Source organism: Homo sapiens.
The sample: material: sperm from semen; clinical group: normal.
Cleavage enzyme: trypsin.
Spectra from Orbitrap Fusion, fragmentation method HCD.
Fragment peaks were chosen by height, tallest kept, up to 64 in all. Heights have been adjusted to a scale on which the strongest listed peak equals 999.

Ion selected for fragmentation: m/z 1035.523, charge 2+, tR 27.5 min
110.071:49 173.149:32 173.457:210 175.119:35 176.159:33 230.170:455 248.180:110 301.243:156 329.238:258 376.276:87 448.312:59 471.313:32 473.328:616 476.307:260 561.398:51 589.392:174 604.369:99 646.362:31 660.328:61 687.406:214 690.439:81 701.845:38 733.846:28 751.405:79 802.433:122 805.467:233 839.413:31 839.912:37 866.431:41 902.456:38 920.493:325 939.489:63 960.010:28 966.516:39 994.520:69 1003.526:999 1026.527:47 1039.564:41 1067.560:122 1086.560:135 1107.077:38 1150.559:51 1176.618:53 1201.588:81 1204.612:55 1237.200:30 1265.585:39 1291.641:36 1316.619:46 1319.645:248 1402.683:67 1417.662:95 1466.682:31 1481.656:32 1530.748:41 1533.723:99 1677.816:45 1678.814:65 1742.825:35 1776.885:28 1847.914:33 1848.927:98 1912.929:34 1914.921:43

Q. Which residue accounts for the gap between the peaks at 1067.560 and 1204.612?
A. The two peaks differ by 137.052; this matches histidine (H), residue mass 137.059.

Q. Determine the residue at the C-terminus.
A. The residue is lysine (K).

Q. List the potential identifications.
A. (+229.16)-VFITDDFHDM(+15.99)MPK(+229.16)
Est. probability: 0.99
Other contenders: none

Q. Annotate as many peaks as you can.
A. 376.276 -> y1 | 473.328 -> y2 | 604.369 -> y3 | 751.405 -> y4 | 866.431 -> y5 | 1150.559 -> y7 | 1265.585 -> y8 | 1481.656 -> y10 | 329.238 -> b1 | 476.307 -> b2 | 589.392 -> b3 | 690.439 -> b4 | 805.467 -> b5 | 920.493 -> b6 | 1067.560 -> b7 | 1204.612 -> b8 | 1319.645 -> b9 | 660.328 -> b9++ | 1466.682 -> b10 | 733.846 -> b10++ | 687.406 -> y4-CH4SO | 802.433 -> y5-CH4SO | 939.489 -> y6-CH4SO | 1086.560 -> y7-CH4SO | 1201.588 -> y8-CH4SO | 1316.619 -> y9-CH4SO | 1417.662 -> y10-CH4SO | 1530.748 -> y11-CH4SO | 1677.816 -> y12-CH4SO | 1402.683 -> b10-CH4SO | 1533.723 -> b11-CH4SO | 301.243 -> a1 | 448.312 -> a2 | 561.398 -> a3 | 1039.564 -> a7 | 1176.618 -> a8 | 1003.526 -> parent-CH4SO++ | 1026.527 -> parent-H2O++ | 110.071 -> imm. H | 230.170 -> cleaved tag | 1678.814 -> y12-CH4SO isotope

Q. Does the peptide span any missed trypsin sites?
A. No.

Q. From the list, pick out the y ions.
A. y1, y2, y3, y4, y5, y7, y8 and y10.

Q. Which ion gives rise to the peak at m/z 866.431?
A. m/z 866.431, ion y5, the last 5 residues (DMMPK), charge 1+.